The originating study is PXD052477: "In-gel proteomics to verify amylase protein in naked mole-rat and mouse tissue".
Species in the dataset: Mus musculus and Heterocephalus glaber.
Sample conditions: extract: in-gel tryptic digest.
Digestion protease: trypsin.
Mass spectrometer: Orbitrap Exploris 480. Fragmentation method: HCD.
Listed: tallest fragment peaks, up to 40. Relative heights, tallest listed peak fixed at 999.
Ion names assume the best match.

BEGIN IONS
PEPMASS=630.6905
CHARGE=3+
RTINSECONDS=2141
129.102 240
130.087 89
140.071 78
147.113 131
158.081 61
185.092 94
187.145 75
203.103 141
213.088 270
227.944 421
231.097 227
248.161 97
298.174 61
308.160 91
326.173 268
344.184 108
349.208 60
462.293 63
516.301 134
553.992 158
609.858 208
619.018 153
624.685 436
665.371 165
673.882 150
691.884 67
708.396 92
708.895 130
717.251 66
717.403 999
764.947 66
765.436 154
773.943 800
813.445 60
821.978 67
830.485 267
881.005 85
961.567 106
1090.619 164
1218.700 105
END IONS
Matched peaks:
y1	147.113
y2	248.161
y3	349.208
y4	462.293
y8	961.567
y9	1090.619
y10	1218.700
y10^2	609.858
y11^2	673.882
y12^2	717.403
y13^2	773.943
y13^3	516.301
y14^2	830.485
y14^3	553.992
y15^2	881.005
b2	231.097
b3	344.184
y1-18	129.102
y1-17	130.087
y11-17^2	665.371
y12-18^2	708.396
y12-17^2	708.895
y13-18^2	764.947
y13-17^2	765.436
y14-17^2	821.978
b2-18	213.088
b3-18	326.173
b14-17^2	813.445
a2	203.103
prec-18^3	624.685
Proposed sequence: ETILSQKETIRELTTK (99%)
Mods: none
Formula: C81H144N22O29
Calculated mass: 1889.0470 Da
Intensity explained: 84%
Backbone bonds with an ion: 12 of 15
Residues whose order the peaks leave open: T9-E12